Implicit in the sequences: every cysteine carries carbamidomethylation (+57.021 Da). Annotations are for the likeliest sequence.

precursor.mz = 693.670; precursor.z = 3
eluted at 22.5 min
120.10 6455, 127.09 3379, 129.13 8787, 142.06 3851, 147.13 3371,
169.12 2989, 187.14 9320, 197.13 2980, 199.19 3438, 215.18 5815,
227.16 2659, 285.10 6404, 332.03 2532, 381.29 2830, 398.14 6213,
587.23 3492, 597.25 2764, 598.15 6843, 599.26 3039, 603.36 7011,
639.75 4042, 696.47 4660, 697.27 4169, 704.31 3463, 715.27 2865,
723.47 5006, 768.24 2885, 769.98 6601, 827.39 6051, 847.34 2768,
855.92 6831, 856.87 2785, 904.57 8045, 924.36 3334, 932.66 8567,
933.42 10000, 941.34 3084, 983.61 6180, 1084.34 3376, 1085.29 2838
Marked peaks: {"147.13": "y1 +K", "381.29": "y3 +SF", "598.15": "y5 +GC", "768.24": "y7 +AV", "1084.34": "y11", "639.75": "y13 2+ +GH", "696.47": "y14 2+ +I", "827.39": "y16 2+ +N[+0.9840]F", "855.92": "y17 2+ +G", "904.57": "y18 2+ +P", "603.36": "y18 3+", "933.42": "y19 2+ +G", "983.61": "y20 2+ +T", "215.18": "b2 +IT", "597.25": "y18-H2O 3+", "197.13": "b2-H2O", "187.14": "a2", "769.98": "y15 2+ or b17 2+", "847.34": "y17-NH3 2+ or y17-H2O 2+", "120.10": "imm F", "599.26": "y5 isotope", "1085.29": "y11 isotope"}
Leading candidate: ITGPGN[+0.9840]FIGHSGTAAVGCSFK
Confidence in the match: probable, 95%
Mods: deamidation on N6
Elemental formula: C91H139N25O29S
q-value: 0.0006
Protein: FACT complex subunit Ssrp1 (Ssrp, Q05344)
Location: 326-346

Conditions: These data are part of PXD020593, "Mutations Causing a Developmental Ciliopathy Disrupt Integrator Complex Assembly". Organisms in this study: Drosophila melanogaster and Homo sapiens. The sample: strain: S2. Digestion enzyme: trypsin. Instrument: Orbitrap Fusion. MS2 resolution: low (0.5 m/z tolerance).